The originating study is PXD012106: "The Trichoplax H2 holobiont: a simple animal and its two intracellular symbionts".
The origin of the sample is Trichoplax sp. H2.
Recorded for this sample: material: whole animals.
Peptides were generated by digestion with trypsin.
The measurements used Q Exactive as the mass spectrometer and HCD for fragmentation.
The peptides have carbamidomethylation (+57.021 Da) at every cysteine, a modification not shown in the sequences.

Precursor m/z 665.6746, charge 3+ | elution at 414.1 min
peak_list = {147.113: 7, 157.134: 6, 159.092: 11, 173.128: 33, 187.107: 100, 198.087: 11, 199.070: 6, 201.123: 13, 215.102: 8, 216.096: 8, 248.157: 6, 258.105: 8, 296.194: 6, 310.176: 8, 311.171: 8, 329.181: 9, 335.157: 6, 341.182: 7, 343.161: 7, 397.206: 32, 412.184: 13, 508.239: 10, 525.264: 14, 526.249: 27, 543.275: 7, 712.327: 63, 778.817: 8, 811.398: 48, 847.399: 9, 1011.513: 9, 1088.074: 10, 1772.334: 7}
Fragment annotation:
y1 +K	147.113
y2 +Y	310.176
y3 +S	397.206
y4 +E	526.249
y5 +W	712.327
y6 +V	811.398
y8 +SL	1011.513
b2 +DV	215.102
b3 +Q	343.161
b5 +SL	543.275
y4-H2O	508.239
b4-H2O	412.184
b5-H2O	525.264
a2	187.107
internal SL-CO	173.128
internal QS-H2O	198.087
internal SL	201.123
internal QS	216.096
internal QSL-H2O	311.171
internal QSL	329.181
Imm-W	159.092
Ranked matches:
#1 DVQSLIAEGASLVWESYK | 0.99
Monoisotopic mass: 1993.9997 Da; Precursor mass error: +1.2 ppm; Backbone bonds with an ion: 10 of 17; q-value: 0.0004